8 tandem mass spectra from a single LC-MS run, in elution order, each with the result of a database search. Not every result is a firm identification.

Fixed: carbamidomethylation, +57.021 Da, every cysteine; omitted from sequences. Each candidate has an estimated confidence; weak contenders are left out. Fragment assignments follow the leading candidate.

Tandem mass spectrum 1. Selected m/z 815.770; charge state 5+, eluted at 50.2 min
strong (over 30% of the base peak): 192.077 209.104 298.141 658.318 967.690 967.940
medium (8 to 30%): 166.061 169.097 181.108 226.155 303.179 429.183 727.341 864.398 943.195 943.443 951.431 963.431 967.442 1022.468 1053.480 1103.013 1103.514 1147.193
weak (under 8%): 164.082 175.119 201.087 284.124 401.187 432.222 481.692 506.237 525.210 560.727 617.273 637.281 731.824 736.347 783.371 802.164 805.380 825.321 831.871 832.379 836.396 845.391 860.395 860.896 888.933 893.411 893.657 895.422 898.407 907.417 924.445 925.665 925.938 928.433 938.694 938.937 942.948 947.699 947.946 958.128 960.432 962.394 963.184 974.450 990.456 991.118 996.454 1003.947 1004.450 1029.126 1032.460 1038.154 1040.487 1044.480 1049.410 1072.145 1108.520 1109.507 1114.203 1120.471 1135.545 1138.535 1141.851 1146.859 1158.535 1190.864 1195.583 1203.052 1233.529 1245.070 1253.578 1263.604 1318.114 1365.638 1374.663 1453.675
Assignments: 175.119 y1, 181.108 a2, 209.104 b2, 298.141 internal-PAE, 303.179 y2, 429.183 internal-PAEM, 432.222 y3, 481.692 y7(2+), 506.237 b5, 525.210 y8(2+), 560.727 y9(2+), 617.273 y10(2+), 637.281 b6, 658.318 y5, 727.341 y6-H3PO4, 731.824 y12(2+), 825.321 y6, 831.871 y14(2+), 832.379 y14(2+) iso1, 845.391 b8-NH3, 864.398 b16(2+), 951.431 y8-H3PO4, 974.450 y17(2+), 990.456 y26(3+), 1022.468 y9-H3PO4, 1049.410 y8, 1135.545 y10-H3PO4, 1146.859 y30(3+), 1147.193 y30(3+) iso1, 1233.529 y10, 1263.604 y11-H3PO4
Matches:
  AHPAEMPKEDSTTFANREDSVVAETQLASHS[+79.9663]PEEQR - confident
Molecular formula: C166H261N50O66PS | Intensity explained: 41%

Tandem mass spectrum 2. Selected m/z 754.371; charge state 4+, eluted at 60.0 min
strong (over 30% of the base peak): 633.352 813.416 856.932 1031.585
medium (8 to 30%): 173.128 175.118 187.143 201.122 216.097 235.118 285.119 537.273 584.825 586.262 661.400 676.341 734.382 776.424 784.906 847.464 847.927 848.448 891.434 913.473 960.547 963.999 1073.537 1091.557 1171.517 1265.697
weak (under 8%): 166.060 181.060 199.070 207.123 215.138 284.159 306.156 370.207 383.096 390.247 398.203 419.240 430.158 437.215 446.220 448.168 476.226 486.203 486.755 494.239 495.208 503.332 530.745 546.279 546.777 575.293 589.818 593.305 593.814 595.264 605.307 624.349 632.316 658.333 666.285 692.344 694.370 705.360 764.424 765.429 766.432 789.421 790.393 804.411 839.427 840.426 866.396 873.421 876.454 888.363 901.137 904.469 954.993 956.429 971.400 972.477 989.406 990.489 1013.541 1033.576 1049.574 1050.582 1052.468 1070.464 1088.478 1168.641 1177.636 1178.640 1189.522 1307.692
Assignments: 173.128 internal-TV-CO, 175.118 y1, 187.143 internal-TL-CO, 199.070 b2-NH3, 201.122 internal-TV, 207.123 internal-PH-CO, 215.138 internal-TL, 216.097 b2, 235.118 internal-PH, 285.119 b3-H3PO4, 306.156 internal-PHA, 383.096 b3, 390.247 y3, 398.203 b4-H3PO4, 419.240 internal-PHAL, 446.220 b9-H3PO4(2+), 486.203 b9-H2O(2+), 494.239 internal-PHSAT, 495.208 b9(2+), 503.332 y4, 546.279 b11-H3PO4(2+), 546.777 b11-H3PO4(2+) iso1, 584.825 y11(2+), 586.262 b11-H2O(2+), 593.305 internal-PHSATV, 595.264 b11(2+), 605.307 internal-PHALAD, 624.349 y12-H2O(2+), 632.316 b6-H3PO4, 633.352 y12(2+), 661.400 y6, 734.382 y14(2+), 776.424 y7, 784.906 y15(2+), 804.411 y16-H2O(2+), 813.416 y16(2+), 840.426 y25(3+), 847.464 y8, 847.927 y17-H2O(2+), 856.932 y17(2+), 888.363 b8, 891.434 b9-H3PO4, 904.469 y18-H2O(2+), 913.473 y18(2+), 954.993 y19-H2O(2+), 960.547 y9, 963.999 y19(2+), 971.400 b9-H2O, 989.406 b9, 1013.541 y20(2+), 1031.585 y10, 1070.464 b10-H2O, 1088.478 b10, 1091.557 b11-H3PO4, 1168.641 y11, 1171.517 b11-H2O, 1189.522 b11, 1265.697 y12, 1307.692 y26-H2O(2+)
Matches:
  SQS[+79.9663]LPHSATVTLSGTSDPHALADSALSKR - fairly confident
Molecular formula: C123H205N38O48P | Intensity explained: 78%

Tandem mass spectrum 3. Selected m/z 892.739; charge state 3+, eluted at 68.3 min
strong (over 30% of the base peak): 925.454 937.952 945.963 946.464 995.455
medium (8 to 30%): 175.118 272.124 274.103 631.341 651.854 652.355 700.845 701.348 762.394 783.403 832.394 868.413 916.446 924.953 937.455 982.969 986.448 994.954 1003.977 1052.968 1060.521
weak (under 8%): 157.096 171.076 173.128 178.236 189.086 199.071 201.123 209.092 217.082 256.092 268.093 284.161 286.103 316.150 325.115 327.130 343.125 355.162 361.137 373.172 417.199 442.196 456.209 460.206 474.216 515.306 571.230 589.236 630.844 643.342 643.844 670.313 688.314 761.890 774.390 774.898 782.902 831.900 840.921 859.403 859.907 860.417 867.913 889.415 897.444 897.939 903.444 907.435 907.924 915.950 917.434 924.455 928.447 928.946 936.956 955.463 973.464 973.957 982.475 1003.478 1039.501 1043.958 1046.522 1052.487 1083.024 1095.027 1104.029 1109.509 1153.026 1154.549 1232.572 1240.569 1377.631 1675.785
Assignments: 157.096 b2, 175.118 y1, 272.124 b3, 355.162 b4-H2O, 373.172 b4, 442.196 b5-H2O, 460.206 b5, 515.306 y4, 651.854 y12-H3PO4(2+), 652.355 y12-H3PO4(2+) iso1, 670.313 b7-H2O, 688.314 b7, 700.845 y12(2+), 701.348 y12(2+) iso1, 782.902 y14-H3PO4(2+), 831.900 y14(2+), 889.415 y15(2+), 897.444 y16-H3PO4(2+), 897.939 y16-H3PO4(2+) iso1, 945.963 y17-H3PO4(2+), 986.448 y17-NH3(2+), 994.954 y17(2+), 1003.478 y18-H3PO4(2+), 1043.958 y18-NH3(2+), 1052.487 y18(2+)
Matches:
  VGDTSLDPNDFDFTVTGRGS[+79.9663]PSRR - leaning
  VGDTSLDPNDFDFTVT[+79.9663]GRGSPSRR - doubtful
  VGDTSLDPNDFDFT[+79.9663]VTGRGSPSRR - doubtful

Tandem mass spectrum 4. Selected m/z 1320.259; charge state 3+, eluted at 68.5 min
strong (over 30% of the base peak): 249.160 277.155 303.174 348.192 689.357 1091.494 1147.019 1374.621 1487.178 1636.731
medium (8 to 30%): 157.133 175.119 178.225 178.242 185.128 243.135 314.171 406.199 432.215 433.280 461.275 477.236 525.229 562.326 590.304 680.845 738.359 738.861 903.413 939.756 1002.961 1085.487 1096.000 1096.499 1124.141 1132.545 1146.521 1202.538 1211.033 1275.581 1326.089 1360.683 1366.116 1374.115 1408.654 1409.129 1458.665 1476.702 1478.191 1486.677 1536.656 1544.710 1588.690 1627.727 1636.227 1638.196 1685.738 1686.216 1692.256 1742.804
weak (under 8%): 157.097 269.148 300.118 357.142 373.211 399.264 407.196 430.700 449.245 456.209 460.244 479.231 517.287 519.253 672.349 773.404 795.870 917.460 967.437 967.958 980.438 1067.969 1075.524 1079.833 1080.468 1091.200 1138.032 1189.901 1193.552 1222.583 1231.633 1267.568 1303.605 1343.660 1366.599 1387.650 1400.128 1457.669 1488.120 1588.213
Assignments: 157.133 a2, 175.119 y1, 185.128 b2, 300.118 internal-PSD, 303.174 y2, 348.192 b3, 357.142 internal-PSDG, 406.199 internal-YLE, 432.215 y3, 433.280 a4, 456.209 internal-PTQE, 461.275 b4, 519.253 y4, 680.845 y12(2+), 689.357 y6, 738.359 y13(2+), 738.861 y13(2+) iso1, 795.870 y14(2+), 903.413 y16(2+), 917.460 y8, 967.437 y17(2+), 1002.961 y18(2+), 1075.524 y10, 1096.000 y20(2+), 1096.499 y20(2+) iso1, 1146.521 y21(2+), 1147.019 y21(2+) iso1, 1202.538 y22-NH3(2+), 1211.033 y22(2+), 1231.633 y11, 1343.660 y12-NH3, 1360.683 y12, 1374.115 y25(2+), 1374.621 y25(2+) iso1, 1408.654 y26-H3PO4(2+), 1458.665 y13-NH3, 1486.677 y28-H3PO4(2+), 1636.227 b31-H3PO4(2+)
Matches:
  ALYLEPSDGVS[+79.9663]PTQETGEAQSQDDERSALDVASEQR - fairly confident
Molecular formula: C159H253N46O70P | Intensity explained: 48%

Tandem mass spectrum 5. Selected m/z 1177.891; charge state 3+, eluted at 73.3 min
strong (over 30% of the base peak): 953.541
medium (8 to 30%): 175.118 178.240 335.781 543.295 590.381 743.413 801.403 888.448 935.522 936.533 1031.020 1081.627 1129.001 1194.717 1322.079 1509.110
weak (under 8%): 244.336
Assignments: 175.118 y1, 543.295 y5, 743.413 y7, 935.522 y9-H2O, 936.533 y9-NH3, 953.541 y9, 1081.627 y10, 1194.717 y11
Matches:
  ISENYSDKS[+79.9663]DVENADESSSSILKPLISPAAER - doubtful
  ISENYS[+79.9663]DKSDVENADESSSSILKPLISPAAER - doubtful
  ISENYSDKSDVENADESSS[+79.9663]SILKPLISPAAER - doubtful
  IS[+79.9663]ENYSDKSDVENADESSSSILKPLISPAAER - doubtful

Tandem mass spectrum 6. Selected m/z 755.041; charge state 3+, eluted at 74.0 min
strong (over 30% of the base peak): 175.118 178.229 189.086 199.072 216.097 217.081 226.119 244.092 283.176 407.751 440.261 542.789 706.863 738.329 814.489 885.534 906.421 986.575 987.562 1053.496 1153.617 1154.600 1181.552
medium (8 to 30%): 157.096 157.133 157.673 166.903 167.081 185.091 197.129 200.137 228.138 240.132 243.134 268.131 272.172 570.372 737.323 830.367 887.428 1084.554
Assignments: 175.118 y1, 216.097 a2, 244.092 b2, 272.172 y2, 407.751 y7(2+), 570.372 y5, 814.489 y7, 885.534 y8, 986.575 y9
Matches:
  ENS[+79.9663]PSVSPTANITAPFGLKPR - tentative
  ENSPSVS[+79.9663]PTANITAPFGLKPR - doubtful
  ENSPS[+79.9663]VSPTANITAPFGLKPR - doubtful

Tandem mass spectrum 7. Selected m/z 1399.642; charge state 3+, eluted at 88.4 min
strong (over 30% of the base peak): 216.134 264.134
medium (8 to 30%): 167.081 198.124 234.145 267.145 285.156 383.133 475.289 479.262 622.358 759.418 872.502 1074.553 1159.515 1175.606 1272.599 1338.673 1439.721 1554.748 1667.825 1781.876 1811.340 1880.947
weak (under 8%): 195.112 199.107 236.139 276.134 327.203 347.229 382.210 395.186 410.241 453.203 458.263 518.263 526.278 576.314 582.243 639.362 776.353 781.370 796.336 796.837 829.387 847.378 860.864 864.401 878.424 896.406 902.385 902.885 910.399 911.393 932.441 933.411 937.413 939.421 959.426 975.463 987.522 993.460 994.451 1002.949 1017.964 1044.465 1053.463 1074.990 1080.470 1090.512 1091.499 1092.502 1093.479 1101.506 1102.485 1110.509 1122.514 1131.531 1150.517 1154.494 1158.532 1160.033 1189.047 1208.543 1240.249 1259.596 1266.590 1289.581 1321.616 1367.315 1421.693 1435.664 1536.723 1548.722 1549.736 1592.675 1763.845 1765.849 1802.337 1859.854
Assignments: 195.112 internal-PP, 198.124 b2-H2O, 199.107 b2-NH3, 216.134 b2, 234.145 y2, 276.134 internal-FQ, 285.156 b3-H3PO4, 327.203 internal-LVN, 347.229 y3, 382.210 b4-H3PO4, 383.133 b3, 453.203 internal-PPEE, 458.263 y4-NH3, 475.289 y4, 479.262 b5-H3PO4, 518.263 internal-PPPPE, 526.278 internal-LHFQ, 576.314 b6-H3PO4, 582.243 internal-PPEEE, 622.358 y5, 759.418 y6, 872.502 y7, 987.522 y8, 1002.949 b18-H3PO4(2+), 1053.463 b19-H3PO4(2+), 1074.553 y9, 1131.531 b11-H3PO4, 1175.606 y10, 1338.673 y11, 1439.721 y12, 1554.748 y13, 1667.825 y14, 1781.876 y15, 1802.337 y31-NH3(2+), 1880.947 y16
Matches:
  SKS[+79.9663]PPPPEEEAKDEEEDQTLVNLDTYTSDLHFQISK - fairly confident
  S[+79.9663]KSPPPPEEEAKDEEEDQTLVNLDTYTSDLHFQISK - doubtful
Molecular formula: C178H275N44O71P | Intensity explained: 48%

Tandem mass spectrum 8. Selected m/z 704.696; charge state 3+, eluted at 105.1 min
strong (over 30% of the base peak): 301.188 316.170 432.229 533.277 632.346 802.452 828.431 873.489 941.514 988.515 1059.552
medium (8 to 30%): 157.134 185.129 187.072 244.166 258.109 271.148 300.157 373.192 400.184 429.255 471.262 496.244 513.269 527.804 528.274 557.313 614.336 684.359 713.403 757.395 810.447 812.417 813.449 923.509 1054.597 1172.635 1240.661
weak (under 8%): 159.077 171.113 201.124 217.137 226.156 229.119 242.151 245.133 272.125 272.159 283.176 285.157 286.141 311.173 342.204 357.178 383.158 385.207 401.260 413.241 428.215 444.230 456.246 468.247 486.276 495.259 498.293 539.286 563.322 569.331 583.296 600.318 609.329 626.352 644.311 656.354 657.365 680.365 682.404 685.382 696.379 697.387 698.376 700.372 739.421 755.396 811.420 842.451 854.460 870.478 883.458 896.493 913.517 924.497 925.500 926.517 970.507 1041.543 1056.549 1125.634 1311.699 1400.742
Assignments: 159.077 a2, 187.072 b2, 272.159 a3, 283.176 y3-H2O, 300.157 b3, 301.188 y3, 527.804 b10(2+), 680.365 b7-H2O, 698.376 b7, 757.395 y13(2+), 842.451 y15(2+), 1054.597 b10
Matches:
  EGLEGLVLKDVKGTY[+79.9663]EPGK - fairly confident
Molecular formula: C91H151N22O33P | Intensity explained: 10%

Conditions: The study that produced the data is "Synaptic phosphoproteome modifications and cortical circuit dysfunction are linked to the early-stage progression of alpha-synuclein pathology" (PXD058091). The sample was obtained from Mus musculus. Recorded for this sample: strain: C57; material: sensorimotor cortex homogenate; treatment: alpha-synuclein preformed fibrils; time: 3 months post-injection; extract: phosphopeptide enrichment (PolyMAC). Peptides were produced with trypsin as the protease. Setup: Orbitrap Fusion Lumos, HCD.